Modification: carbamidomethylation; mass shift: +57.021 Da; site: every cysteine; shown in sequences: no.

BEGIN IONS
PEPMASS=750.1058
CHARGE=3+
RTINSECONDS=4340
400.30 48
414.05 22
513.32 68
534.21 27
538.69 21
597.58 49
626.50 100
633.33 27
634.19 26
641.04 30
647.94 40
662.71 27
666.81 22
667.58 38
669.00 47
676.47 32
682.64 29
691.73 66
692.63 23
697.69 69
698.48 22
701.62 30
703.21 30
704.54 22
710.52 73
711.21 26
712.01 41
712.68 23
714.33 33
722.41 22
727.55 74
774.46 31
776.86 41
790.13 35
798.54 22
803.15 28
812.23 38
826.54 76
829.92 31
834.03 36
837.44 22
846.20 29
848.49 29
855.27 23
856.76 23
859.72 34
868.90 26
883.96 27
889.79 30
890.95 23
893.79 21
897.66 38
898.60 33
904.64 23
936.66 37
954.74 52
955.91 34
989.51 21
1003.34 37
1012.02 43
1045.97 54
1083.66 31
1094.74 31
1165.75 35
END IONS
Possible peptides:
#1 SAPVLRLEEVAEGAVTILPKR (99%)
Modified residues: none; Calculated monoisotopic mass: 2247.2951 Da; Cleavages seen: 10 of 20; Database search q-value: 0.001; Precursor neutral mass: 2247.296 Da
Fragment assignments:
400.30	y3
414.05	y7^2
513.32	y4
626.50	y5
647.94	b12^2
676.47	b13^2
697.69	y19^3
712.01	b14^2
727.55	y6
803.15	b16-H2O^2
812.23	b16^2
826.54	y7
848.49	b8-H2O
868.90	b17^2
897.66	y8
954.74	y9
955.91	y9 iso1
1045.97	y19^2
1083.66	y10
1094.74	b10
1165.75	b11

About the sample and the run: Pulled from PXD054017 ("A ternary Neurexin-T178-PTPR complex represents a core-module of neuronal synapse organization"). The study covers Mus musculus and Rattus norvegicus. Sample conditions: material: brain membrane fraction; treatment: affinity purification with anti-GRM4; method: Orbitrap Elite, CID top10. The digestion used trypsin. Precursors were fragmented using CID. Fragments were measured at unit resolution, so match them within 0.5 m/z.